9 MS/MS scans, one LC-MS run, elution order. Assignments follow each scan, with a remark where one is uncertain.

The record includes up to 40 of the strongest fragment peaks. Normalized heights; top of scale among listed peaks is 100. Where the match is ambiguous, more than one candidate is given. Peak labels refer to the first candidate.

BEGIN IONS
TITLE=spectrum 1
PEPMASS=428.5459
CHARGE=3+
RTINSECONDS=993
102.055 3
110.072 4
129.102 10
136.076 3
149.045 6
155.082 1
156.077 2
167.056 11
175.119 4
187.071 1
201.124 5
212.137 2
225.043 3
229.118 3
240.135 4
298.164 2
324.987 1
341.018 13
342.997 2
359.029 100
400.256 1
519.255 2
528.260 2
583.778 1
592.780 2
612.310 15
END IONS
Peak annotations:
mz,ion
175.119,y(1) +R
612.310,y(6)
528.260,y(10)²⁺
592.780,y(11)²⁺ +E
229.118,b(2) +VE
519.255,y(10)-H2O²⁺
583.778,y(11)-H2O²⁺
201.124,a(2)
102.055,imm. E
Likeliest peptide: VEADEKPGPADR 0.90
PTMs: none
Formula: C53H86N16O21
Protein's organism: Mus musculus

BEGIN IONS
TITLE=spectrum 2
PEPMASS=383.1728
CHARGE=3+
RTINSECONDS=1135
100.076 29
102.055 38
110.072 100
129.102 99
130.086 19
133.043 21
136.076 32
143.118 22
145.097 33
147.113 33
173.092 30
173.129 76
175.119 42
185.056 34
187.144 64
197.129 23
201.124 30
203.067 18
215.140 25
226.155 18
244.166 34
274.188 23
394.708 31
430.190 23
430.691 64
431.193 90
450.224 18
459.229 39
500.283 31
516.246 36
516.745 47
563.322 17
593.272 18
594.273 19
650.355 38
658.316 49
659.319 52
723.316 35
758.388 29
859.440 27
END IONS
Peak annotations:
mz,ion
147.113,y(1) +K
244.166,y(2) +P
394.708,y(6)²⁺
459.229,y(7)²⁺ +E
516.745,y(8)²⁺ +D
129.102,y(1)-H2O
130.086,y(1)-NH3
226.155,y(2)-H2O
450.224,y(7)-H2O²⁺
203.067,a(2)
102.055,imm. E
133.043,imm. C(cam)
Likeliest peptide: DDEDRIC(cam)PK 0.99
PTMs: carbamidomethylation on C7
Formula: C45H74N14O19S
Protein's organism: Mus musculus

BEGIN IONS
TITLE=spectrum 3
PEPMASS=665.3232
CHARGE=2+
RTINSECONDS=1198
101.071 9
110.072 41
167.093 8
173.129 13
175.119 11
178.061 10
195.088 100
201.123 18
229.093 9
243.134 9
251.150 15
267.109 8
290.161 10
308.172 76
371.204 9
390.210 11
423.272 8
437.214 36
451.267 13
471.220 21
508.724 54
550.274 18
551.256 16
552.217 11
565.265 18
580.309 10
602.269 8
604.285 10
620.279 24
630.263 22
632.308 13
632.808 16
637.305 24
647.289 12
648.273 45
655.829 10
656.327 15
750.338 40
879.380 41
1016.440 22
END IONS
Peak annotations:
mz,ion
175.119,y(1) +R
390.210,y(3) +TN
750.338,y(7)
879.380,y(8) +E
1016.440,y(9) +H
508.724,y(9)²⁺
565.265,y(10)²⁺ +L
201.123,b(2) +SL
451.267,b(4) +LH
580.309,b(5) +E
173.129,a(2)
423.272,a(4)
437.214,internal LHEG
110.072,imm. H
Likeliest peptide: SLLHEGSESTNR 0.99
PTMs: none
Formula: C53H88N18O22
Protein's organism: Mus musculus

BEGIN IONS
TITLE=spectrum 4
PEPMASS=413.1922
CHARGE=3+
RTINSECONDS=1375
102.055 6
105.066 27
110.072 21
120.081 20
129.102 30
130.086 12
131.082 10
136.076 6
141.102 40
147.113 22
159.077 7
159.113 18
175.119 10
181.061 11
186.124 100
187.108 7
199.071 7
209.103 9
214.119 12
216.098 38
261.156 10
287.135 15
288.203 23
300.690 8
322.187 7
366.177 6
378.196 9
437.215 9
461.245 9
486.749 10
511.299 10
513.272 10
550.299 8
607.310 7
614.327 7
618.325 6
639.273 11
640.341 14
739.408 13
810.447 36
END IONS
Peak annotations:
mz,ion
175.119,y(1) +R
288.203,y(2) +L
159.077,b(2) +AS
131.082,a(2)
110.072,imm. H
120.081,imm. F
Likeliest peptide: ASAFSHSM(ox)DLR 0.90
PTMs: oxidation on M8
Formula: C51H80N16O18S

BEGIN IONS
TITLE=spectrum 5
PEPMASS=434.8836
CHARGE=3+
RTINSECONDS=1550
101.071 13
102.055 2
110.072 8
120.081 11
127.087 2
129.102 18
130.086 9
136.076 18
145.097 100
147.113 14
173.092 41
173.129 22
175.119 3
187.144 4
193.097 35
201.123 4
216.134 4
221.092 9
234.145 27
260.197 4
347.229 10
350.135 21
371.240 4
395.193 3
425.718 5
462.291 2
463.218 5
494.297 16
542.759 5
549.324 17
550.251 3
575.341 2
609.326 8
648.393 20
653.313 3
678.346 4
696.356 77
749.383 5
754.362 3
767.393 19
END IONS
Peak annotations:
mz,ion
147.113,y(1) +K
260.197,y(2) +I
347.229,y(3) +S
575.341,y(5) +VE
201.123,b(2) +SL
129.102,y(1)-H2O
130.086,y(1)-NH3
542.759,y(9)-H2O²⁺
173.129,a(2)
102.055,imm. E
110.072,imm. H
Likeliest peptide: SLETC(cam)HVESIK 0.90
PTMs: carbamidomethylation on C5
Formula: C54H91N15O20S
Protein's organism: Mus musculus
Further peaks fit a co-eluting peptide: TASDFISK (2+, m/z 434.72): b(2) 173.092, y(2) 234.145, y(4) 494.297, y(5) 609.326, y(6) 696.356, y(7) 767.393

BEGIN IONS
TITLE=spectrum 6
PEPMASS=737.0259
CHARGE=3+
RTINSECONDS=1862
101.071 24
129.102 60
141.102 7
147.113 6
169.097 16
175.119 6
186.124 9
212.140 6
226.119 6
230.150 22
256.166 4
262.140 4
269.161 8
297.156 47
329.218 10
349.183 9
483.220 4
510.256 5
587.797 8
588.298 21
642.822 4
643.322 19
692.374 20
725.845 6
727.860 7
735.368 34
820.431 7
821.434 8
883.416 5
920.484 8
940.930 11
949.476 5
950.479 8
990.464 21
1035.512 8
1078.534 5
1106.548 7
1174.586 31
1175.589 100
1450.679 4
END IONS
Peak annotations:
mz,ion
147.113,y(1) +K
262.140,y(2) +D
510.256,y(4) +TF
735.368,y(6) +PQ
920.484,y(8) +GK
1035.512,y(9) +D
1106.548,y(10) +A
1450.679,y(13) +TNE
725.845,y(13)²⁺
883.416,y(16)²⁺ +SDI
940.930,y(17)²⁺ +D
990.464,y(18)²⁺ +V
230.150,b(2) +TK
329.218,b(3) +V
129.102,y(1)-H2O
212.140,b(2)-H2O
101.071,imm. Q
Likeliest peptide: TKVDSDITNEADGKPQTFDK 0.99
PTMs: none
Formula: C93H149N25O37
Protein's organism: Mus musculus

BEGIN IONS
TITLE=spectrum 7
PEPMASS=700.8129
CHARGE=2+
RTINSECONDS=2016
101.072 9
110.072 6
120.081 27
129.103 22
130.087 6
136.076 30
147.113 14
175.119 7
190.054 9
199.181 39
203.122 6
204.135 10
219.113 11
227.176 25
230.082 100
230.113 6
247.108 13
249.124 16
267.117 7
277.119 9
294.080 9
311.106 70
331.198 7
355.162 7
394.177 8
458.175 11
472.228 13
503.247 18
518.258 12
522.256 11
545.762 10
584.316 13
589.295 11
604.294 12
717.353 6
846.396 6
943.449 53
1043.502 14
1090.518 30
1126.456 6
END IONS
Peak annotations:
mz,ion
147.113,y(1) +K
204.135,y(2) +G
518.258,y(5) +GQE
589.295,y(6) +A
717.353,y(7) +Q
846.396,y(8) +E
943.449,y(9) +P
472.228,y(9)²⁺
1090.518,y(10) +F
545.762,y(10)²⁺
311.106,b(2) +YM(ox)
458.175,b(3) +F
129.103,y(1)-H2O
130.087,y(1)-NH3
247.108,b(2)-CH4SO
394.177,b(3)-CH4SO
355.162,internal PEQ
101.072,imm. Q
120.081,imm. F
136.076,imm. Y
Likeliest peptide: YM(ox)FPEQAGQEGK 0.99
PTMs: oxidation on M2
Formula: C61H89N15O21S
Protein's organism: Mus musculus

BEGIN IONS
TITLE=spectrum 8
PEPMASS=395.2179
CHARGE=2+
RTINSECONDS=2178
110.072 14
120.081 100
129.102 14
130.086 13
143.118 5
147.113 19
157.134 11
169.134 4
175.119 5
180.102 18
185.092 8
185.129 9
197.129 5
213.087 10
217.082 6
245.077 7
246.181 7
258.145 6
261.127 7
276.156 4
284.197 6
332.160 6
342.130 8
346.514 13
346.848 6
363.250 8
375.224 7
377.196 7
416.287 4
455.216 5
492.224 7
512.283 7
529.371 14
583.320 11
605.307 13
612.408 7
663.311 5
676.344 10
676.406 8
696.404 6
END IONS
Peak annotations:
mz,ion
175.119,y(1) +R
377.196,y(3) +AM
492.224,y(4) +D
605.307,y(5) +L
676.344,y(6) +A
185.129,b(2) +LA
157.134,a(2)
Likeliest peptide: LALDAMR 0.90
PTMs: none
Formula: C33H60N10O10S
Protein's organism: Mus musculus
Further peaks fit a co-eluting peptide: FPDELAHVEK (3+, m/z 395.54): y(1) 147.113, y(2) 276.156, y(3) 375.224, y(4) 512.283, y(5) 583.320, y(6) 696.404

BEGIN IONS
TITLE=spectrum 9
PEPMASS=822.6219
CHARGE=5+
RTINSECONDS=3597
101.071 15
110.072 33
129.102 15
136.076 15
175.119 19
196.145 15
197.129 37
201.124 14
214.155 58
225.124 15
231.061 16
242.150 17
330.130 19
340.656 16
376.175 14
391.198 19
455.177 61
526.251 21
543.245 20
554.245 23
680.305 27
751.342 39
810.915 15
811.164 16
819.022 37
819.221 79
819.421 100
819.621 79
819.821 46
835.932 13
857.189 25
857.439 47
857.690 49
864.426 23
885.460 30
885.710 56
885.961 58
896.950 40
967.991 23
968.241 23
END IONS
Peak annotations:
mz,ion
175.119,y(1) +R
543.245,y(4) +C(cam)HA
680.305,y(5) +H
340.656,y(5)²⁺
751.342,y(6) +A
376.175,y(6)²⁺
864.426,y(7) +I
896.950,y(15)²⁺
242.150,b(2) +QI
225.124,b(2)-NH3
455.177,b(4)-NH3
554.245,b(5)-NH3
101.071,a(1)
214.155,a(2)
819.022,parent-H2O⁵⁺
819.221,parent-NH3⁵⁺
201.124,internal LS
231.061,internal DD
330.130,internal DDV
110.072,imm. H
136.076,imm. Y
819.421,parent-NH3⁵⁺ M+1
819.621,parent-NH3⁵⁺ M+2
819.821,parent-NH3⁵⁺ M+3
Likeliest peptide: QIDDVLSVASVRPAVLQVEC(cam)HPYLAQNELIAHC(cam)HAR 0.60

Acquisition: The material is from Mus musculus. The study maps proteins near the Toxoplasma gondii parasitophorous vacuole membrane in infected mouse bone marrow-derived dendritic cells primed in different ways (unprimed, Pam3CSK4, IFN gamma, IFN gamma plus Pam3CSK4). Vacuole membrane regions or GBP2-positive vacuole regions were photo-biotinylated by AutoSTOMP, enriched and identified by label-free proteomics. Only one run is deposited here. Experimental condition: strain: T. gondii ME49 expressing GFP and luciferase; material: bone marrow-derived dendritic cells; treatment: Toxoplasma gondii infection; time: 2 h post-infection. The digestion used trypsin. The instrument was Q Exactive HF, and the fragmentation method was HCD.